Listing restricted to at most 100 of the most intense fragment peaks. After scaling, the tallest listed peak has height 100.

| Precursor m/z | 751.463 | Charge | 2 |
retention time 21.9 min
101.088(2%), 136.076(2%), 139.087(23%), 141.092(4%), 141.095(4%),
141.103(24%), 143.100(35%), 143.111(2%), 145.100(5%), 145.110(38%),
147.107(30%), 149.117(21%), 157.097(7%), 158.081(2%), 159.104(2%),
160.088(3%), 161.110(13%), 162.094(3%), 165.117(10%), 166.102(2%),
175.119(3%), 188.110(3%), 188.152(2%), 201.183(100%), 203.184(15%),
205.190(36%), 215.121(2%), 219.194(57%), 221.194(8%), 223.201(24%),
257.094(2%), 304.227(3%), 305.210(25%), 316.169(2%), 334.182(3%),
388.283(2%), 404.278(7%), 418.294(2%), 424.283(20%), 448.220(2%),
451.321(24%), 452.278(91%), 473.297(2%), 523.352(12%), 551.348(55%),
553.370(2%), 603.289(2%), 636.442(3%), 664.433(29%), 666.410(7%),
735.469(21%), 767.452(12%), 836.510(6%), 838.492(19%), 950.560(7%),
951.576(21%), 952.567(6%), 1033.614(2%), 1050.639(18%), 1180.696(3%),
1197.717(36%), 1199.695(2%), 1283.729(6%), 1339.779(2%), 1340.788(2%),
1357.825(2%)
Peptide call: (itraq8)-FVIATNTK(itraq8) 0.99
PTMs: an iTRAQ 8-plex tag on the N-terminus and an iTRAQ 8-plex tag on K8
Calculated mass: 1500.9125 Da
Explained intensity: 40%
Cleavages seen: 7 of 7
Organism: Acanthochromis polyacanthus
Order not fixed by the main ion series: none
Fragment assignments: b1 at 452.278 | b2 at 551.348 | b3 at 664.433 | whole tag at 305.210 | y1 at 451.321 | y6 at 951.576 | b4 at 735.469 | a1 at 424.283 | y5 at 838.492 | y7 at 1050.639 | y4 at 767.452 | a2 at 523.352 | b6 at 950.560 | y3 at 666.410 | b5 at 836.510 | a3 at 636.442 | b7-18 at 1033.614

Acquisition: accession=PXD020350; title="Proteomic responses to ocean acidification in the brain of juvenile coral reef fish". The sample is from Acanthochromis polyacanthus. Sample details: material: whole brain; time: juvenile, 5 weeks old; extract: protein, tryptic peptides, SCX fractionated; mixed channels: control and elevated CO2 (short-term, long-term, inter-generational) for sensitive and tolerant parental phenotypes. The digestion used trypsin. Spectra were acquired on Q Exactive HF.